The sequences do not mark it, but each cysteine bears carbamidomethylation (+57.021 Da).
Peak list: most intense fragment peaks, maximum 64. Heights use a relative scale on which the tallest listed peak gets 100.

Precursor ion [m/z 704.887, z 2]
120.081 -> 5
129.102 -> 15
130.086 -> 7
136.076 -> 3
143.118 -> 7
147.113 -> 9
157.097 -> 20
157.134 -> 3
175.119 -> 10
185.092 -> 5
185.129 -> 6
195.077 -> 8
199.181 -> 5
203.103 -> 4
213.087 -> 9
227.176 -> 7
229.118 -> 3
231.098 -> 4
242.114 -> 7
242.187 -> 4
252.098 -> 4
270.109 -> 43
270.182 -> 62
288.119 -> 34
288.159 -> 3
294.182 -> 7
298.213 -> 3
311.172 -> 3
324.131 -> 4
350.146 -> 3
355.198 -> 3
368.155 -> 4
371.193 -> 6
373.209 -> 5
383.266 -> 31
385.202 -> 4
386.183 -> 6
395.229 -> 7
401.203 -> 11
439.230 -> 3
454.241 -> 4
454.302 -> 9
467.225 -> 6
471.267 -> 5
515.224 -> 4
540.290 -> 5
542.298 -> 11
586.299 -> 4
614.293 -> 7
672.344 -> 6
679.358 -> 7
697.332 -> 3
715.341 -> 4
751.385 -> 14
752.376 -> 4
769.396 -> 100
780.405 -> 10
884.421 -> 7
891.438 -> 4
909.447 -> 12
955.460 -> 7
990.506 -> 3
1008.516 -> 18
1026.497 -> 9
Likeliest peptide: (carb)-LLLAADPGGSPAQR
Confidence: secure, 99%
Chemical formula: C60H101N19O20 | Cleavages seen: 9 of 13 | Species: Homo sapiens | Neutral mass: 1407.759 Da | Order not shown by the fragments: G8-S10, P11-Q13
Peak annotations:
120.081 -> 5 = n/a
129.102 -> 15 = a1
130.086 -> 7 = n/a
136.076 -> 3 = n/a
143.118 -> 7 = n/a
147.113 -> 9 = n/a
157.097 -> 20 = b1
157.134 -> 3 = internal LA-CO
175.119 -> 10 = y1
185.092 -> 5 = internal SP
185.129 -> 6 = internal LA
195.077 -> 8 = n/a
199.181 -> 5 = internal LL-CO
203.103 -> 4 = n/a
213.087 -> 9 = internal DP
227.176 -> 7 = internal LL
229.118 -> 3 = n/a
231.098 -> 4 = n/a
242.114 -> 7 = internal GSP
242.187 -> 4 = a2
252.098 -> 4 = n/a
270.109 -> 43 = internal DPG
270.182 -> 62 = b2
288.119 -> 34 = n/a
288.159 -> 3 = n/a
294.182 -> 7 = n/a
298.213 -> 3 = internal LLA
311.172 -> 3 = n/a
324.131 -> 4 = n/a
350.146 -> 3 = n/a
355.198 -> 3 = n/a
368.155 -> 4 = n/a
371.193 -> 6 = internal LAAD
373.209 -> 5 = n/a
383.266 -> 31 = b3
385.202 -> 4 = y8++
386.183 -> 6 = n/a
395.229 -> 7 = n/a
401.203 -> 11 = n/a
439.230 -> 3 = n/a
454.241 -> 4 = y4-NH3
454.302 -> 9 = b4
467.225 -> 6 = internal PGGSPA
471.267 -> 5 = y4
515.224 -> 4 = n/a
540.290 -> 5 = y5-H2O
542.298 -> 11 = n/a
586.299 -> 4 = n/a
614.293 -> 7 = n/a
672.344 -> 6 = y7
679.358 -> 7 = n/a
697.332 -> 3 = n/a
715.341 -> 4 = n/a
751.385 -> 14 = y8-H2O
752.376 -> 4 = y8-NH3
769.396 -> 100 = y8
780.405 -> 10 = n/a
884.421 -> 7 = y9
891.438 -> 4 = n/a
909.447 -> 12 = n/a
955.460 -> 7 = y10
990.506 -> 3 = n/a
1008.516 -> 18 = n/a
1026.497 -> 9 = y11

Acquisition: Source species: Homo sapiens. Conditions of this sample: clinical group: histologically normal; time: fetal; material: brain; extract: basic reversed-phase peptide fractionation; method: basic reversed-phase fractionation, LTQ Orbitrap Elite; fraction: 20. Enzymatic digestion was performed using trypsin. Which fragmentation method? HCD.